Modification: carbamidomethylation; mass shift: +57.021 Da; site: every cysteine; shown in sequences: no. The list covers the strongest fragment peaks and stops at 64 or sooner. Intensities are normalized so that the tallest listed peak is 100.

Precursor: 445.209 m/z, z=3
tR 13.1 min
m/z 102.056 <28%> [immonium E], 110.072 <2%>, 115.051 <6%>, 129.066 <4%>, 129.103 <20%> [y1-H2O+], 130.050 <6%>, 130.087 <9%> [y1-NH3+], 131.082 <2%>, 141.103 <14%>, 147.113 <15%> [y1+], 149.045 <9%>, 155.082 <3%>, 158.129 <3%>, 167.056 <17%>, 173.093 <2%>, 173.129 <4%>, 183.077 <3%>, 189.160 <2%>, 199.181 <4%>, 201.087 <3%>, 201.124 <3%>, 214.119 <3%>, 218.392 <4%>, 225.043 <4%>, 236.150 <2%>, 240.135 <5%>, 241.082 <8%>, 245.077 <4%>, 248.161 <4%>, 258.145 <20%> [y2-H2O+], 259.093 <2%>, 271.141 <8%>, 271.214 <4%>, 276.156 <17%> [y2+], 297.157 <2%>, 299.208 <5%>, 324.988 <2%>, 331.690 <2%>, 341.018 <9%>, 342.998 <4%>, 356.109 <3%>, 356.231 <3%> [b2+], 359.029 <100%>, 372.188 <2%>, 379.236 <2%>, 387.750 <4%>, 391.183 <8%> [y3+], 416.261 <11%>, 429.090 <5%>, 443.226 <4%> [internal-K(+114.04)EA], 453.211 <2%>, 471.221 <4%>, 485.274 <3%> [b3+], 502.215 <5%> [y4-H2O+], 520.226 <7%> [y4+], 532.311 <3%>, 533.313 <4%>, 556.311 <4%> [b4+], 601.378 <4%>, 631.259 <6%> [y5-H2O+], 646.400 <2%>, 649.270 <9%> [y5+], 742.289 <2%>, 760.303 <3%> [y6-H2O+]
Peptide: IK(+114.04)EAEEEDEK
ID confidence: 99%
Chemical formula: C54H88N14O25; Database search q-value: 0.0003; Taxon: Homo sapiens; Measured neutral mass: 1332.605 Da; Residues whose order the peaks leave open: I1-K2

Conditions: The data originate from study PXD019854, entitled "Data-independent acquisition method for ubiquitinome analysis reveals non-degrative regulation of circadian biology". The specimen is from Homo sapiens. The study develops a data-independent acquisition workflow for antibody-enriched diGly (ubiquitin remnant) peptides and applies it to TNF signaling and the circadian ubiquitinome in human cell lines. Experimental condition: strain: U2OS; material: cells; treatment: MG132 (proteasome inhibitor); dose: 10 µM; time: 4 h; medium: DMEM with 10% fetal bovine serum; extract: diGly (K-ε-GG) antibody enrichment; fraction: pool P2. Proteins were subjected to digestion with trypsin. Tandem mass spectra were obtained on Q Exactive by means of HCD fragmentation.